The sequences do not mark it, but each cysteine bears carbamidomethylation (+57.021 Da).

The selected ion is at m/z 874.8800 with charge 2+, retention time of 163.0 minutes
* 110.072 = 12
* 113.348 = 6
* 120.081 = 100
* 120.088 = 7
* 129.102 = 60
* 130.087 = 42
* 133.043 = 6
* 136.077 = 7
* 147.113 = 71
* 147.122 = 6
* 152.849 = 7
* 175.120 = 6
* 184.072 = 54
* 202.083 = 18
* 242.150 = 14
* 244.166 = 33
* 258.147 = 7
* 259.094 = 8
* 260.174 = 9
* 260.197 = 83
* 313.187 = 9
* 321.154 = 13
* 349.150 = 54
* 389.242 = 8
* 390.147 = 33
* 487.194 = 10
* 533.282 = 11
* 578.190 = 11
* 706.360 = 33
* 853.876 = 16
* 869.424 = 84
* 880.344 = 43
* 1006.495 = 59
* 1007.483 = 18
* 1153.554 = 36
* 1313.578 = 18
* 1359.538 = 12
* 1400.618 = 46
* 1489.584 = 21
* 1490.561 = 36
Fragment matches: y1 = 147.113, y2 = 260.197, y3 = 389.242, y6 = 706.360, y7 = 869.424, y8 = 1006.495, y9 = 1153.554, y10 = 1313.578, y11 = 1400.618, b2 = 202.083, b3 = 349.150, b7 = 880.344, b12 = 1489.584, y1-H2O = 129.102, y1-NH3 = 130.087, b2-H2O = 184.072, a3 = 321.154, EE internal = 259.094, Imm-H = 110.072, Imm-F = 120.081, Imm-C(cam) = 133.043, Imm-Y = 136.077
Matches:
#1 [Carbamyl]-SAFSCFHYSTEEIK (confidence 0.99)
Modified residues: carbamylation on the N-terminus | Theoretical neutral mass: 1747.7512 Da | Matched intensity: 78% | Cleavages seen: 10 of 13 | Precursor neutral mass: 1747.745 Da | Order not fixed by the main ion series: S1-A2, S9-E11

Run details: Species sampled: Homo sapiens. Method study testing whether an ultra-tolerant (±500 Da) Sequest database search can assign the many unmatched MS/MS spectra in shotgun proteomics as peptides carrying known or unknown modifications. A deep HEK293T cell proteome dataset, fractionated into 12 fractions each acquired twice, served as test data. The sample: strain: HEK293T; material: cells; method: Q Exactive, data-dependent MS/MS. Proteolysis was carried out with trypsin. Spectra were acquired by HCD fragmentation.